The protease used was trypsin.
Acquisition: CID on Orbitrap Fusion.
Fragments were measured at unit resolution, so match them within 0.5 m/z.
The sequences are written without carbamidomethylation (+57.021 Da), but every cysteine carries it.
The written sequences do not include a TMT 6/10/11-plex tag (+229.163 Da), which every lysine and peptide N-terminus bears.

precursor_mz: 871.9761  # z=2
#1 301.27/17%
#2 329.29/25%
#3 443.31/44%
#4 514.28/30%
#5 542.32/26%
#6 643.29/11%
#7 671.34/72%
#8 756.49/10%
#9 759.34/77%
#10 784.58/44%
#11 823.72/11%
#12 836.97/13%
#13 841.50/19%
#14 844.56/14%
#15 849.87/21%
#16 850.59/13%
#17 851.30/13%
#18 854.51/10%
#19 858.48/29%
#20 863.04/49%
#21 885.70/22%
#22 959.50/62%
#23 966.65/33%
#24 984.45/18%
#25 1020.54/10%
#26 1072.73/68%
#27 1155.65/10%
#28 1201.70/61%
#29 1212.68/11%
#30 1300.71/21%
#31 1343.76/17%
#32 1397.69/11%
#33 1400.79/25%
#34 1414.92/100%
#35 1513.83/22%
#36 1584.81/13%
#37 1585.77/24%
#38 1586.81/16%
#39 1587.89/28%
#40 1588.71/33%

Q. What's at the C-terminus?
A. Arginine, symbol R.

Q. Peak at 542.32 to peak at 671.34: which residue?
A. The match is glutamate (E): gap 129.02, residue mass 129.04.

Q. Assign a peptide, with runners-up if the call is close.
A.
- VNVELTVGGGGMGPAR, very strong, 99%

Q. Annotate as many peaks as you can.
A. 759.34 = y9 | 858.48 = y10 | 959.50 = y11 | 1072.73 = y12 | 1201.70 = y13 | 1300.71 = y14 | 1414.92 = y15 | 329.29 = b1 | 443.31 = b2 | 542.32 = b3 | 671.34 = b4 | 784.58 = b5 | 885.70 = b6 | 984.45 = b7 | 1155.65 = b10 | 1212.68 = b11 | 1343.76 = b12 | 1400.79 = b13 | 841.50 = y10-NH3 | 1397.69 = y15-NH3 | 966.65 = b7-H2O | 301.27 = a1 | 514.28 = a3 | 643.29 = a4 | 756.49 = a5 | 863.04 = precursor-H2O^2

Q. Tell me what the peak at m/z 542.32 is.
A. Ion b3 is the peak at m/z 542.32: the first 3 residues (VNV), charge 1+.

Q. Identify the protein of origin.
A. Rna binding protein (PAPYR_7728, A0ABQ8UCA4), residues 121 to 136.